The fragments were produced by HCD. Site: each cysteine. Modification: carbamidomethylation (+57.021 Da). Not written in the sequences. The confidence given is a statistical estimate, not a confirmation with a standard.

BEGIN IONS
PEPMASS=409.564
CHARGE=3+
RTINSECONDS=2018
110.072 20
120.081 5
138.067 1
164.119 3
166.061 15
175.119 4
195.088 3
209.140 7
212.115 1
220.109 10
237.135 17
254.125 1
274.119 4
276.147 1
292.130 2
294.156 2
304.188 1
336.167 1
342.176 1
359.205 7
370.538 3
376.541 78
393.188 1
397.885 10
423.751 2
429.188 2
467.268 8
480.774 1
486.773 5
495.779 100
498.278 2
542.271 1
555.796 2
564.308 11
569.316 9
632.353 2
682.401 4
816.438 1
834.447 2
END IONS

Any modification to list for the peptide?
No modification to report.

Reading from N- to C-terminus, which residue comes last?
Arginine, symbol R.

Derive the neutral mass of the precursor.
1225.670 Da, where the mass equals 3 times (m/z − 1.00728).

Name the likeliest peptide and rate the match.
VHGSFLARPSR (confident)

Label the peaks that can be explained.
m/z 175.119: y1
m/z 359.205: y3
m/z 423.751: y7²⁺
m/z 467.268: y8²⁺
m/z 495.779: y9²⁺
m/z 564.308: y10²⁺
m/z 376.541: y10³⁺
m/z 237.135: b2
m/z 294.156: b3
m/z 342.176: y3-NH3
m/z 498.278: y4-NH3
m/z 569.316: y5-NH3
m/z 682.401: y6-NH3
m/z 486.773: y9-H2O²⁺
m/z 555.796: y10-NH3²⁺
m/z 276.147: b3-H2O
m/z 209.140: a2
m/z 195.088: internal-HG
m/z 274.119: internal-GSF-H2O
m/z 292.130: internal-GSF
m/z 429.188: internal-HGSF
m/z 110.072: imm(H)
m/z 120.081: imm(F)